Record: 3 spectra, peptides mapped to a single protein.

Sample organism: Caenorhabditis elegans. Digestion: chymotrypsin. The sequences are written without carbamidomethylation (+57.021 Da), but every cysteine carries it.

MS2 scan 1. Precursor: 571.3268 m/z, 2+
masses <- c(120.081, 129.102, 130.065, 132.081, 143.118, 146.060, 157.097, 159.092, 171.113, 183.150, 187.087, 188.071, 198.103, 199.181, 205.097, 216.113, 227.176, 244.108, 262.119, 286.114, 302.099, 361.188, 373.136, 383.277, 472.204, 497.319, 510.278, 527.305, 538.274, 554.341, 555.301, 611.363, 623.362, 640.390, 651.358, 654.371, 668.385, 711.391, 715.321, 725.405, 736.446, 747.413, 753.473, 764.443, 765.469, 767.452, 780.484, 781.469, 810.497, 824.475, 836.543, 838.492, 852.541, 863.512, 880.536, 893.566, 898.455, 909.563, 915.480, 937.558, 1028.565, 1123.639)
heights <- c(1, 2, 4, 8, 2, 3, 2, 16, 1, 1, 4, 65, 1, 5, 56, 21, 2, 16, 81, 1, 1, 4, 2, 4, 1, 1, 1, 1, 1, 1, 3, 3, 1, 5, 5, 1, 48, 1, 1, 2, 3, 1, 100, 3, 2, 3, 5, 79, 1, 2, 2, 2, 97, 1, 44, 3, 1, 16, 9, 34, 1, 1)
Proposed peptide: IIRNGGGIVGW
Conf.: firm, 99%
Other candidates: -
Fragment assignments: 205.097 is y1 | 262.119 is y2 | 361.188 is y3 | 915.480 is y9 | 1028.565 is y10 | 227.176 is b2 | 383.277 is b3 | 497.319 is b4 | 554.341 is b5 | 611.363 is b6 | 668.385 is b7 | 781.469 is b8 | 880.536 is b9 | 937.558 is b10 | 187.087 is y1-H2O | 244.108 is y2-H2O | 898.455 is y9-NH3 | 651.358 is b7-NH3 | 764.443 is b8-NH3 | 863.512 is b9-NH3 | 199.181 is a2 | 640.390 is a7 | 753.473 is a8 | 852.541 is a9 | 909.563 is a10 | 129.102 is int VG-CO | 143.118 is int GI-CO | 157.097 is int VG | 171.113 is int GI | 286.114 is int NGGG | 159.092 is imm W

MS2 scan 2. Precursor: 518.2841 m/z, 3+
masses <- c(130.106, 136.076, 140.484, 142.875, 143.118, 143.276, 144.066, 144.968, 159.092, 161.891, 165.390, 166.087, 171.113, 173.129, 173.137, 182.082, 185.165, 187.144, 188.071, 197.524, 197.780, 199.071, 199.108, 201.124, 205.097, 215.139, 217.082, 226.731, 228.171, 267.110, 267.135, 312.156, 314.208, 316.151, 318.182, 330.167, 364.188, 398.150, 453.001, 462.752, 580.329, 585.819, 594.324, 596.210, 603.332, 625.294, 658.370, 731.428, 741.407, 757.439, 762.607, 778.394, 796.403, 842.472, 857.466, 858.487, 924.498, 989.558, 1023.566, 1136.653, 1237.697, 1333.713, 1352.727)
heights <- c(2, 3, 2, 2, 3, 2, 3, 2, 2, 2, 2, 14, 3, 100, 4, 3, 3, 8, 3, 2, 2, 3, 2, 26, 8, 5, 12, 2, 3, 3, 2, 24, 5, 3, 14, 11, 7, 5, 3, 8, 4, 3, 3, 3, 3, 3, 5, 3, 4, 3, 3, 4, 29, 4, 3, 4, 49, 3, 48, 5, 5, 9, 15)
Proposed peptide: SLDTIVKERFPTF
Conf.: firm, 99%
Other candidates: -
Fragment assignments: 166.087 is y1 | 267.135 is y2 | 364.188 is y3 | 796.403 is y6 | 924.498 is y7 | 462.752 is y7(2+) | 1023.566 is y8 | 1136.653 is y9 | 1237.697 is y10 | 1352.727 is y11 | 201.124 is b2 | 316.151 is b3 | 778.394 is y6-H2O | 173.129 is a2 | 171.113 is int PT-CO | 187.144 is int TI-CO | 199.071 is int DT-H2O | 199.108 is int PT | 215.139 is int TI | 217.082 is int DT | 228.171 is int VK | 312.156 is int LDT-H2O | 314.208 is int TIV | 330.167 is int LDT

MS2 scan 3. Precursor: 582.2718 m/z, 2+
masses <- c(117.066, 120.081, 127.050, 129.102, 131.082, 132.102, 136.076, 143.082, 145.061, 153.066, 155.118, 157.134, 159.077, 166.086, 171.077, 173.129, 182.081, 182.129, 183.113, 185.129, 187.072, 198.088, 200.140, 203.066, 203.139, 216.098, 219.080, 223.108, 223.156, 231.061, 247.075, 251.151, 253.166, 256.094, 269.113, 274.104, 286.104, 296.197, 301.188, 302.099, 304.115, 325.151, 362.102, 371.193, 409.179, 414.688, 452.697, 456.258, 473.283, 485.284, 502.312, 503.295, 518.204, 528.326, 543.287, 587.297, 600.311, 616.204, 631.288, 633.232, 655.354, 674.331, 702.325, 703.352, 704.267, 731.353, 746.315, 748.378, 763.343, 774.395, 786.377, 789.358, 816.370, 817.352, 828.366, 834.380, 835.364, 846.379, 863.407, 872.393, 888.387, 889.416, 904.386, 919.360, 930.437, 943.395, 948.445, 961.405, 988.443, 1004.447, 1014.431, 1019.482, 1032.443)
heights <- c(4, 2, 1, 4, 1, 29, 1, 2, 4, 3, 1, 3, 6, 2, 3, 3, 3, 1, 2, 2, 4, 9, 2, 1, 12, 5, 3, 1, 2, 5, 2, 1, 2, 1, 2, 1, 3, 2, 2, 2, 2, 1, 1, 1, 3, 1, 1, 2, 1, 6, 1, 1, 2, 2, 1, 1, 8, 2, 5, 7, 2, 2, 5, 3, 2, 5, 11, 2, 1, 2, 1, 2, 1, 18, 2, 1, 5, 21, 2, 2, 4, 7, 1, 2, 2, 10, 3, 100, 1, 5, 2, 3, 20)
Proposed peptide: GSALRDMDDAL
Conf.: firm, 99%
Other candidates: -
Fragment assignments: 132.102 is y1 | 203.139 is y2 | 835.364 is y7 | 948.445 is y8 | 1019.482 is y9 | 145.061 is b2 | 216.098 is b3 | 485.284 is b5 | 600.311 is b6 | 731.353 is b7 | 846.379 is b8 | 961.405 is b9 | 1032.443 is b10 | 185.129 is y2-H2O | 817.352 is y7-H2O | 409.179 is y7-H2O(2+) | 930.437 is y8-H2O | 127.050 is b2-H2O | 198.088 is b3-H2O | 828.366 is b8-H2O | 414.688 is b8-H2O(2+) | 943.395 is b9-H2O | 1014.431 is b10-H2O | 117.066 is a2 | 703.352 is a7 | 1004.447 is a10 | 131.082 is int SA-CO | 159.077 is int SA | 187.072 is int DA | 203.066 is int DD-CO | 219.080 is int DM-CO | 231.061 is int DD | 247.075 is int DM | 302.099 is int DDA | 362.102 is int DMD | 456.258 is int ALRD | 518.204 is int RDMD

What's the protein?
Pescadillo homolog (lpd-7, Q95Y89).

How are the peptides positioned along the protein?
SLDTIVKERFPTF (115-127), GSALRDMDDAL (128-138), IIRNGGGIVGW (333-343).

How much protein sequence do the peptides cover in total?
35 of 531 residues (7%).